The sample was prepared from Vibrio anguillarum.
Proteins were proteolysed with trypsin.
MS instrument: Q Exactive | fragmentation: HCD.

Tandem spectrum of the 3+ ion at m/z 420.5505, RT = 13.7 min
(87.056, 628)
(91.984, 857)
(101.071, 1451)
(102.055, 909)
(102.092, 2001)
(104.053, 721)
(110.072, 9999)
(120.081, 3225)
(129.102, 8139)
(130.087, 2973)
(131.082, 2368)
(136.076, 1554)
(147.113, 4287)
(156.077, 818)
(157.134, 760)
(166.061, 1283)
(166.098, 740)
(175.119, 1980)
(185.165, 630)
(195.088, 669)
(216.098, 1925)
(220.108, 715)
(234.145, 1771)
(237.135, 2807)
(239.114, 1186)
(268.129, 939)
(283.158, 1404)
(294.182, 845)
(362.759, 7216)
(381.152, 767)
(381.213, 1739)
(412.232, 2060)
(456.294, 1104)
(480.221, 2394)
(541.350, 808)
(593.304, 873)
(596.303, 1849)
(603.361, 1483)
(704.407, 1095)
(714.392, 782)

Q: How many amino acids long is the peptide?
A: Length: 11 residues.

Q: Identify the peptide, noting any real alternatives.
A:
#1 VHQDLASQFSK (99%)

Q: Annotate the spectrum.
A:
| m/z | ion |
|---|---|
| 147.113 | y1 |
| 234.145 | y2 |
| 381.213 | y3 |
| 596.303 | y5 |
| 237.135 | b2 |
| 480.221 | b4 |
| 593.304 | b5 |
| 129.102 | y1-H2O |
| 130.087 | y1-NH3 |
| 216.098 | internal-SQ |
| 381.152 | internal-HQD |
| 101.071 | immonium Q |
| 110.072 | immonium H |
| 120.081 | immonium F |

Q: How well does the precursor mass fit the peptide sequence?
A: The calculated m/z equals 420.5508; accordingly, the error equals -0.7 ppm.

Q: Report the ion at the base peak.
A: The peak at m/z 110.072 is immonium H: the immonium ion of histidine.

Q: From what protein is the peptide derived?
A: TolB (EAY46_01375, A0ABR9YZW1), residues 68 to 78 (not unique: other genes encoding it, 3).